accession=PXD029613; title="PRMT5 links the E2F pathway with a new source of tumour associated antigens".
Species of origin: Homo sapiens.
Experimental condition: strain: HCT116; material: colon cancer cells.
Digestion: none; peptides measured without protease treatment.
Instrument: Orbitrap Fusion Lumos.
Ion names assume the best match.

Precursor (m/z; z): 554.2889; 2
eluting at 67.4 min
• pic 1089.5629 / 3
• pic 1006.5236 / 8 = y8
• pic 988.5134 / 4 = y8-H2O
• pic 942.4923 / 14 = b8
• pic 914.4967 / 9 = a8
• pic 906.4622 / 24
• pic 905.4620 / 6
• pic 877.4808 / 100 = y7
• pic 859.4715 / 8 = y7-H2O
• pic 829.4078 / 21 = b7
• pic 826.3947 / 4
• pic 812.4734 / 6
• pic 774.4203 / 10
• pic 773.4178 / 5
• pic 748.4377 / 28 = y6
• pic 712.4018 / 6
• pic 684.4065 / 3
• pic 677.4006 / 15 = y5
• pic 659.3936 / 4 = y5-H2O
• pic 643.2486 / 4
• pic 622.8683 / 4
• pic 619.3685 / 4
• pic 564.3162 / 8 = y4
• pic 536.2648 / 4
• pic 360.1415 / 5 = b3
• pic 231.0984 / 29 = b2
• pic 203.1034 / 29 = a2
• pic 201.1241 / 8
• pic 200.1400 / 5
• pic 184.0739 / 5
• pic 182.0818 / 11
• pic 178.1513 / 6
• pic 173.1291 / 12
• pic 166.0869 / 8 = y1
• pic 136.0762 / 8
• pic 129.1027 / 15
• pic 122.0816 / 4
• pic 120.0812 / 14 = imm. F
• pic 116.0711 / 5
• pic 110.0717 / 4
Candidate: TEEALRELF
Confidence: 0.99
Mods: none
Calculated mass: 1106.5608 Da
Mass error: +2.2 ppm
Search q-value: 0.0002
Protein match: Rho GTPase-activating protein 19 (ARHGAP19, Q14CB8)
Organism: Homo sapiens
Observed mass: 1106.563 Da
Stretches of unproven order: R6-E7